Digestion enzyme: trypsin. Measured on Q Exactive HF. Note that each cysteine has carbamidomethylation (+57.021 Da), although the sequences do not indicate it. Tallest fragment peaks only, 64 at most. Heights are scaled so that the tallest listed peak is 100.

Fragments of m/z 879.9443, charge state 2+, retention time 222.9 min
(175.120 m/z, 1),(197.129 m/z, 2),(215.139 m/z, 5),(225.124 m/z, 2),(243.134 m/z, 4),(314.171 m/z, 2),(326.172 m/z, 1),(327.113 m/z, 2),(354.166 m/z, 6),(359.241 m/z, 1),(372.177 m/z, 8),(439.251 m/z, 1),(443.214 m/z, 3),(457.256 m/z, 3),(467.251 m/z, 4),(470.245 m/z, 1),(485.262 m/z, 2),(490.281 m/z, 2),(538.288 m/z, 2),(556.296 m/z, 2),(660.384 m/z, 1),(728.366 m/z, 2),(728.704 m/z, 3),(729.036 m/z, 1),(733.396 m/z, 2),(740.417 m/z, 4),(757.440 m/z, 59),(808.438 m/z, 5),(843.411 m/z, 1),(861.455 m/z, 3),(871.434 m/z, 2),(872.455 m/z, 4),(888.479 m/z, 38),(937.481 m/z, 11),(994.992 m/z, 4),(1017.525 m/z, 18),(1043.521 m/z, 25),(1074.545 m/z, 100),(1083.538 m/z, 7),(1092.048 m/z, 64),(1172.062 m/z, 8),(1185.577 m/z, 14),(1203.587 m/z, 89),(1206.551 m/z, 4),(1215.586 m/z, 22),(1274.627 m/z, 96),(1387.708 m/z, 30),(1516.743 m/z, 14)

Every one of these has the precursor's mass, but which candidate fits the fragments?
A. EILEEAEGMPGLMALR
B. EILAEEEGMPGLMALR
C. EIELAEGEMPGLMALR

Chosen: C (EIELAEGEMPGLMALR).

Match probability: 99%
Assignments:
y10	1074.545
y12	1274.627
y11	1203.587
y7	757.440
y8	888.479
y13	1387.708
y9	1017.525
y14	1516.743
y11-H2O	1185.577
b3	372.177
b3-H2O	354.166
a2	215.139
y7-NH3	740.417
b2	243.134
b4-H2O	467.251
int ELAE	443.214
y4	490.281
precursor-NH3++	871.434
b2-H2O	225.124
b5	556.296
b4	485.262
b5-H2O	538.288
int ELA	314.171
y6	660.384
y1	175.120
int PGLMA	470.245
y3	359.241